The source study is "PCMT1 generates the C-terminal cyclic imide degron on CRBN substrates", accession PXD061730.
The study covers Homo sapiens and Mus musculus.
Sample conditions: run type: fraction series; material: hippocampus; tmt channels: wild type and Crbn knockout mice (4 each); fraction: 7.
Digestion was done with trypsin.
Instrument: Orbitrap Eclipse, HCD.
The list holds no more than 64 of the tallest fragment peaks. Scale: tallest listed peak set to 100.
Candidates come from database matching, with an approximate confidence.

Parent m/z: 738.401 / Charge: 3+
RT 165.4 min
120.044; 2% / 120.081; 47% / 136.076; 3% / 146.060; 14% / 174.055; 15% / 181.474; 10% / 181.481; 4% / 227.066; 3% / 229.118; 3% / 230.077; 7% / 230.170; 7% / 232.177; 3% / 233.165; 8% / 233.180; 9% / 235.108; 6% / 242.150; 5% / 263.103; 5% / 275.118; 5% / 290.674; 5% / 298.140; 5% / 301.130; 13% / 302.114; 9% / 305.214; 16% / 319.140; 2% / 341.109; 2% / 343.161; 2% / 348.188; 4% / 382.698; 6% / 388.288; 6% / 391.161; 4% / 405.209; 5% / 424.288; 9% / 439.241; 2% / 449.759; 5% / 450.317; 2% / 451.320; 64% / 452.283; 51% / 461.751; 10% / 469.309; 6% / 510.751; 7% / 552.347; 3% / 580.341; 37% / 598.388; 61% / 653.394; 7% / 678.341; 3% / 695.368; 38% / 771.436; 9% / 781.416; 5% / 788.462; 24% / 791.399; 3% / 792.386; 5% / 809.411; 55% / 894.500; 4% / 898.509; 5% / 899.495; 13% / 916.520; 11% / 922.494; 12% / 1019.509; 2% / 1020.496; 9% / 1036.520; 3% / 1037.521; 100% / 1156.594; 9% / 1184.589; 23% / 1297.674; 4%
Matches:
#1 (+304.21)-FQDNLDFIQW(+3.99)FK(+304.21): 0.90
Modified residues: a TMTpro tag on the N-terminus, oxidation to kynurenine on W10 and a TMTpro tag on K12
Chemical formula: C93[13C]14H155N19[15N]4O27
Bond coverage: 11 of 11
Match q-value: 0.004
Precursor neutral mass: 2212.181 Da
Ion assignments: 120.081 = imm F, 229.118 = internal-LD, 230.077 = internal-DN, 235.108 = internal-DF-CO, 242.150 = internal-IQ, 263.103 = internal-DF, 305.214 = intact tag, 319.140 = internal-QW(+3.99), 343.161 = internal-DNL, 424.288 = a1, 451.320 = y1, 452.283 = b1, 552.347 = a2, 580.341 = b2, 598.388 = y2, 678.341 = b3-NH3, 695.368 = b3, 771.436 = y3-NH3, 781.416 = a4, 788.462 = y3, 791.399 = b4-H2O, 792.386 = b4-NH3, 809.411 = b4, 894.500 = a5, 898.509 = y4-H2O, 899.495 = y4-NH3, 916.520 = y4, 922.494 = b5, 1019.509 = b6-H2O, 1020.496 = b6-NH3, 1037.521 = b6, 1156.594 = a7, 1184.589 = b7, 1297.674 = b8